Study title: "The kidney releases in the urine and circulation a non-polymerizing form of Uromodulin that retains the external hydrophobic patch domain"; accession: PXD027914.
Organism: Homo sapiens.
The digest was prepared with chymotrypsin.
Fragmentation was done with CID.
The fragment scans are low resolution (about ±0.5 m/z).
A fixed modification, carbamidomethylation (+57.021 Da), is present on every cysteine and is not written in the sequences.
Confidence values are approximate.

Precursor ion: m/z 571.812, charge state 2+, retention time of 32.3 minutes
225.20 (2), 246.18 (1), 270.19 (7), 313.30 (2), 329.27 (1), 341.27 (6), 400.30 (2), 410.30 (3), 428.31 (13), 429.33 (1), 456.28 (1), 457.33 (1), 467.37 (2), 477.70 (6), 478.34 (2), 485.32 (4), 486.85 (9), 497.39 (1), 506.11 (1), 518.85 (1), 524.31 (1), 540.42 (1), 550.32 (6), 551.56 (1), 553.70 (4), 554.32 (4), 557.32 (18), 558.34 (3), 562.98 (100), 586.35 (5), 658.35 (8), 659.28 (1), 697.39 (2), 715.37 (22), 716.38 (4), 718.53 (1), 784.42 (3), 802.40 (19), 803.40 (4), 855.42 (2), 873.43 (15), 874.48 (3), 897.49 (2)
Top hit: GLVASGTPDVAR - 0.99
PTMs: none | Molecular formula: C48H83N15O17 | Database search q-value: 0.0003 | Peptide ends: one end was not made by the enzyme | Residues whose order the peaks leave open: G1-L2, P8-V10, A11-R12
Peaks accounted for:
246.18  y2
270.19  b3
341.27  b4
410.30  b5-H2O
428.31  b5
429.33  b5 M+1
485.32  b6
486.85  y10 2+
557.32  y5
562.98  parent-H2O 2+
586.35  b7
658.35  y6
659.28  y6 M+1
697.39  y7-H2O
715.37  y7
716.38  y7 M+1
784.42  y8-H2O
802.40  y8
803.40  y8 M+1
855.42  y9-H2O
873.43  y9
874.48  y9 M+1
897.49  b10